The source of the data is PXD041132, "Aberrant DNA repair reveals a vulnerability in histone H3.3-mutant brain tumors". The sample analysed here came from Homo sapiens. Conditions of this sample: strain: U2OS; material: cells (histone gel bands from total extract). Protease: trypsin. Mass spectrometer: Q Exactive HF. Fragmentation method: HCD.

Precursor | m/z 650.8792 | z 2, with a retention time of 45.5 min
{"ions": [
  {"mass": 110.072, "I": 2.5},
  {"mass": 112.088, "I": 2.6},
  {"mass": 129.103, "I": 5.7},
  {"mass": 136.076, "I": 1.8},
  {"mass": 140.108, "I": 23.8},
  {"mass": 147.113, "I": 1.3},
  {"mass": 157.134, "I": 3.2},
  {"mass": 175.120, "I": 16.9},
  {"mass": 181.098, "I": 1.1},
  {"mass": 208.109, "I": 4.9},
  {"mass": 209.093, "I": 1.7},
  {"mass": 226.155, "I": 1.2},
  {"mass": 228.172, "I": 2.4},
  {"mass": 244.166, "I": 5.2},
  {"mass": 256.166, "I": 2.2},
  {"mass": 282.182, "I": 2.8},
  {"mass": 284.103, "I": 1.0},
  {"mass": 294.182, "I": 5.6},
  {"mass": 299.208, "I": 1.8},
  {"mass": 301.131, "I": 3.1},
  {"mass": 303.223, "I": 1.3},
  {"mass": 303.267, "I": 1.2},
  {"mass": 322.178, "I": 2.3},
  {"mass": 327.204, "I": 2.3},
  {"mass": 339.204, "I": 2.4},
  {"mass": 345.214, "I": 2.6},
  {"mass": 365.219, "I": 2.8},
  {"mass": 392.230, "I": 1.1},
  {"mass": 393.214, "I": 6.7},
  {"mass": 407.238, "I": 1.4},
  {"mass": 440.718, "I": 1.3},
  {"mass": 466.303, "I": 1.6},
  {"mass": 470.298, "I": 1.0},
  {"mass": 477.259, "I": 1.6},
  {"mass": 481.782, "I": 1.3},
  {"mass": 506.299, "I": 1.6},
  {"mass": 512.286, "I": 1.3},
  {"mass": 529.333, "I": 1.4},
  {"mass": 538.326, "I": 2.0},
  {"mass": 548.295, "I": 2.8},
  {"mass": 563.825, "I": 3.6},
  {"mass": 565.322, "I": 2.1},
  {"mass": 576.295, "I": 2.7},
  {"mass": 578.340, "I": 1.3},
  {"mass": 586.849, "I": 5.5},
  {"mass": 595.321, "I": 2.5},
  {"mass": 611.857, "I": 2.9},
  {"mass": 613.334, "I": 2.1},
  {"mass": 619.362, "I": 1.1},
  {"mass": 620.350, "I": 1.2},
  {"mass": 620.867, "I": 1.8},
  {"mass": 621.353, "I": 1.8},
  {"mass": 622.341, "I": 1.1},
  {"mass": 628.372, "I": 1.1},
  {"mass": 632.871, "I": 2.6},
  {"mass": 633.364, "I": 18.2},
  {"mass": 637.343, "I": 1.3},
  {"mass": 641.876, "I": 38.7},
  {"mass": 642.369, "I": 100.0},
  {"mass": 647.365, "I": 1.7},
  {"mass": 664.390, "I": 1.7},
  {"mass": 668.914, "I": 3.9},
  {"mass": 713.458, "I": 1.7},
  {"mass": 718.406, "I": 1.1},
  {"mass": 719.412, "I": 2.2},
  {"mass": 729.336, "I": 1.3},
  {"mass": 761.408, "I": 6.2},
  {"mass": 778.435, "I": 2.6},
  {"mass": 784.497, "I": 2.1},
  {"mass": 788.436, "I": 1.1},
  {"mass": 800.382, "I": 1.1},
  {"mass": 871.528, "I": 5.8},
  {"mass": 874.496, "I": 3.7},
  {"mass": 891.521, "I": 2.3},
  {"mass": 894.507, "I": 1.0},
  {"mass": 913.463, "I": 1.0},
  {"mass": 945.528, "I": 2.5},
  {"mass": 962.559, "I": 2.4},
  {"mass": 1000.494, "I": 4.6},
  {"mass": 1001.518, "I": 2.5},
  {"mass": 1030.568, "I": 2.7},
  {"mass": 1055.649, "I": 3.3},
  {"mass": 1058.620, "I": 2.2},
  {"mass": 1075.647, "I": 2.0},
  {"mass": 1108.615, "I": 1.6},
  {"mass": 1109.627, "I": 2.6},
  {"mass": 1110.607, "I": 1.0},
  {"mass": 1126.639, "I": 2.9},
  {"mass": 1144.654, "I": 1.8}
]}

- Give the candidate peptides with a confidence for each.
  QPLALNVAYRR
Certainty: 99%

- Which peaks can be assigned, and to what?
  112.088 immonium R-NH3; 136.076 immonium Y; 175.120 y1; 208.109 b2-H2O; 209.093 b2-NH3; 282.182 int PLA; 322.178 b3-NH3; 327.204 int LNV; 339.204 b3; 392.230 b4-H2O; 393.214 b4-NH3; 477.259 y3-NH3; 481.782 y8++; 506.299 b5-NH3; 538.326 y9++; 548.295 y4-NH3; 563.825 b10++; 565.322 y4; 578.340 y10-NH3++; 586.849 y10++; 619.362 b6-H2O; 641.876 precursor-H2O++; 642.369 precursor-NH3++; 647.365 y5-NH3; 664.390 y5; 719.412 b7-NH3; 761.408 y6-NH3; 778.435 y6; 874.496 y7-NH3; 891.521 y7; 945.528 y8-NH3; 962.559 y8; 1058.620 y9-NH3; 1075.647 y9; 1126.639 b10